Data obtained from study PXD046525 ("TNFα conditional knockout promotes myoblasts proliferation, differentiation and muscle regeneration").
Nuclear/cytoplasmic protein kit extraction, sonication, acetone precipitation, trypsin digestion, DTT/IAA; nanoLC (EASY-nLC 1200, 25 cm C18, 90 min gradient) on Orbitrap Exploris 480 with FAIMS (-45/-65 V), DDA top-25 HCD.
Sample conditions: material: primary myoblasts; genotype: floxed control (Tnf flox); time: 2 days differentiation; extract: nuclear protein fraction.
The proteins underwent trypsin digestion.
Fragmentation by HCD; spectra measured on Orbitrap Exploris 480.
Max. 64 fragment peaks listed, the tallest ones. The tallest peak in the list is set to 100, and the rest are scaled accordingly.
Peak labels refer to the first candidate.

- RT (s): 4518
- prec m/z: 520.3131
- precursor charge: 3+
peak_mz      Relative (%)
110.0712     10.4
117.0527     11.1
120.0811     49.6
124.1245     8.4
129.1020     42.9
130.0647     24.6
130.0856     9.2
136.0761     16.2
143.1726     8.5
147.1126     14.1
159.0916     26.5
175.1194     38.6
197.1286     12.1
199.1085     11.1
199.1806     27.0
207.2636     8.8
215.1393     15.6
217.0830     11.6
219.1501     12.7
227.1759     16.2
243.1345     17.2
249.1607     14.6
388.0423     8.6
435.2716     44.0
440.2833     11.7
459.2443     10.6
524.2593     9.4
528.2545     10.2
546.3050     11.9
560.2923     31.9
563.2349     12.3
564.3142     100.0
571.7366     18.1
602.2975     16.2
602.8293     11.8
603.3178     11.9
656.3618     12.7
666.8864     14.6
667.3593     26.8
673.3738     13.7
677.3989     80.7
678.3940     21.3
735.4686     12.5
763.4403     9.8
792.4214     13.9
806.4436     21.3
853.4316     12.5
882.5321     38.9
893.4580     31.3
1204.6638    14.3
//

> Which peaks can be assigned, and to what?
175.1194 [y1 +R], 435.2716 [y3 +LF], 564.3142 [y4 +E], 677.3989 [y5 +I], 806.4436 [y6 +E], 1204.6638 [y10], 602.8293 [y10++], 666.8864 [y11++ +K], 227.1759 [b2 +LL], 882.5321 [b8], 546.3050 [y4-H2O], 735.4686 [b7-H2O], 199.1806 [a2], 197.1286 [internal TL-H2O], 199.1085 [internal PT], 215.1393 [internal TL], 217.0830 [internal SE], 243.1345 [internal EI], 120.0811 [imm F]

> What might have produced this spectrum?
LLKPTLSEIELFR
Reliability: 0.99

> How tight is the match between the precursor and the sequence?
The error is +2.8 ppm, given a calculated m/z of 520.3116.

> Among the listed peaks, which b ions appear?
b2 and b8.